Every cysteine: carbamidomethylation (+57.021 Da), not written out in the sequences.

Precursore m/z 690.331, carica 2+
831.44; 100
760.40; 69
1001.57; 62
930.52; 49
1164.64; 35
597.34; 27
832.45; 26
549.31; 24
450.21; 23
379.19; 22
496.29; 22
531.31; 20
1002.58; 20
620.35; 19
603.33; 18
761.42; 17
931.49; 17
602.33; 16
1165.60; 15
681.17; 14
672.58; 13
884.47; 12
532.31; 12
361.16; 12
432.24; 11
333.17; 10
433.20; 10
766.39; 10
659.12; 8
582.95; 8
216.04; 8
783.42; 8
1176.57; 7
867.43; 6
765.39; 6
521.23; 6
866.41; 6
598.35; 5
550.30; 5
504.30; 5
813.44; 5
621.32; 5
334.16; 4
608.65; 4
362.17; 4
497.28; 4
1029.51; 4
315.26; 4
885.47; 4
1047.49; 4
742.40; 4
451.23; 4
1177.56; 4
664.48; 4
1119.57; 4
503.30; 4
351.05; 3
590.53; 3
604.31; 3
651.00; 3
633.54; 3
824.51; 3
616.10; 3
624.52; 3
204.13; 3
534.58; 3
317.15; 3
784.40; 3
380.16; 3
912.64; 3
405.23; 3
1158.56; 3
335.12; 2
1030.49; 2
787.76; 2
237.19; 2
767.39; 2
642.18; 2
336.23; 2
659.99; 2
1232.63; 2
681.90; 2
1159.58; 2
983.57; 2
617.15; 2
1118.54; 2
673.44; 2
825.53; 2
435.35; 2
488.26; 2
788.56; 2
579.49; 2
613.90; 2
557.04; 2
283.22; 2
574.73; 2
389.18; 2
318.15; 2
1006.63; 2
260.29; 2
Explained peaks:
* 204.13 = y2 +GK
* 333.17 = y3 +E
* 496.29 = y4 +Y
* 597.34 = y5 +T
* 760.40 = y6 +Y
* 831.44 = y7 +A
* 930.52 = y8 +V
* 1001.57 = y9 +A
* 1164.64 = y10 +Y
* 379.19 = b3 +NTY
* 450.21 = b4 +A
* 549.31 = b5 +V
* 620.35 = b6 +A
* 783.42 = b7 +Y
* 884.47 = b8 +T
* 1047.49 = b9 +Y
* 1176.57 = b10 +E
* 315.26 = y3-H2O
* 742.40 = y6-H2O
* 813.44 = y7-H2O
* 983.57 = y9-H2O
* 361.16 = b3-H2O
* 432.24 = b4-H2O
* 531.31 = b5-H2O
* 602.33 = b6-H2O
* 603.33 = b6-NH3
* 765.39 = b7-H2O
* 766.39 = b7-NH3
* 866.41 = b8-H2O
* 867.43 = b8-NH3
* 1029.51 = b9-H2O
* 1158.56 = b10-H2O
* 521.23 = a5
* 681.17 = parent-H2O^2
* 380.16 = b3 isotope
* 451.23 = b4 isotope
* 497.28 = y4 isotope
* 550.30 = b5 isotope
* 598.35 = y5 isotope
* 604.31 = b6-NH3 isotope
* 621.32 = b6 isotope
* 761.42 = y6 isotope
* 767.39 = b7-NH3 isotope
* 784.40 = b7 isotope
* 832.45 = y7 isotope
* 885.47 = b8 isotope
* 931.49 = y8 isotope
* 1002.58 = y9 isotope
* 1165.60 = y10 isotope
* 1177.56 = b10 isotope
Proposed sequence: NTYAVAYTYEGK
Posterior probability: 99%
Next best: -
Modified residues: none
Calculated mass: 1378.6405 Da
Share of listed intensity explained: 82%
Bond coverage: 9 of 11
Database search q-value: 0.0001

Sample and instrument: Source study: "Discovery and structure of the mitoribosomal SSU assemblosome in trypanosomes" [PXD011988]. Species: Trypanosoma brucei brucei TREU927. Cleavage enzyme: trypsin. MS/MS acquired on LTQ Orbitrap Elite. Low-resolution MS/MS; allow 0.5 m/z on fragment masses.